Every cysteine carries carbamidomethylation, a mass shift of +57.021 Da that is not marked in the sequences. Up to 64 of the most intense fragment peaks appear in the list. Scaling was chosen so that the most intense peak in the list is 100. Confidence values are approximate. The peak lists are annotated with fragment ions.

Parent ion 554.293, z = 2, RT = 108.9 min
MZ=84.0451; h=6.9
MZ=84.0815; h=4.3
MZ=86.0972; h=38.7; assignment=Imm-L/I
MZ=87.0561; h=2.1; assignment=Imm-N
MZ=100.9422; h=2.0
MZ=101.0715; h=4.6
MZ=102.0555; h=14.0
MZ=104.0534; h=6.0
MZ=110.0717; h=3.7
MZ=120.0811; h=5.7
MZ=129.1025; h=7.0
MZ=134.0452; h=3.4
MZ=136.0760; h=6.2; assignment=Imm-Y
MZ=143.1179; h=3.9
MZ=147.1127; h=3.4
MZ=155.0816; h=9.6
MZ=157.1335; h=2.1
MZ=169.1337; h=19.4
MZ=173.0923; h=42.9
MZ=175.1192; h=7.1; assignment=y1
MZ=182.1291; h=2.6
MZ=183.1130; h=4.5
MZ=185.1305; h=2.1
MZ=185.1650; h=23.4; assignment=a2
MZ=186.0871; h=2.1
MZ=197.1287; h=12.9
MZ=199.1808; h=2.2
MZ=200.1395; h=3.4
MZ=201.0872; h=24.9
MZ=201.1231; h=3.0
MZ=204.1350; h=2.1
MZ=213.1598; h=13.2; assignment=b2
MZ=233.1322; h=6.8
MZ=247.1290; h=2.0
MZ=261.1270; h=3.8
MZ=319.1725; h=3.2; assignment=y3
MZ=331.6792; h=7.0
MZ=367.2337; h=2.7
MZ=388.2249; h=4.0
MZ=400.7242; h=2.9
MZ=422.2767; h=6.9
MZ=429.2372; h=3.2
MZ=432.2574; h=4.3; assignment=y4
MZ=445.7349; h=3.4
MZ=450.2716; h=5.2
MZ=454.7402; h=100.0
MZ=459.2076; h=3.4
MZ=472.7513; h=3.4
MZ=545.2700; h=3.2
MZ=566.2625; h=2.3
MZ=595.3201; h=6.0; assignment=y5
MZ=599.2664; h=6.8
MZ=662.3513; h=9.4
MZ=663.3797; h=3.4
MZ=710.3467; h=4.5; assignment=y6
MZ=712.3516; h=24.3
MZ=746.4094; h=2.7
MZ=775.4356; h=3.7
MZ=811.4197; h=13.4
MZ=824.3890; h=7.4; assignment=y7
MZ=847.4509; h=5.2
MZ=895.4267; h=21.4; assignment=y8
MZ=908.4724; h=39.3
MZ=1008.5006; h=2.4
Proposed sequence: VLANDYLSGR, probability 99%
Modified residues: none | Elemental formula: C48H78N14O16 | Theoretical neutral mass: 1106.5720 Da | Intensity explained: 23% | Precursor neutral mass: 1106.571 Da | Order not shown by the fragments: V1-L2, S8-G9

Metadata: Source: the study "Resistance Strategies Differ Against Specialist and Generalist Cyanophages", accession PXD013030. The sample: organism: Synechococcus; treatment: cyanophage infection. The proteins underwent trypsin digestion. Which instrument and fragmentation? Q Exactive and HCD.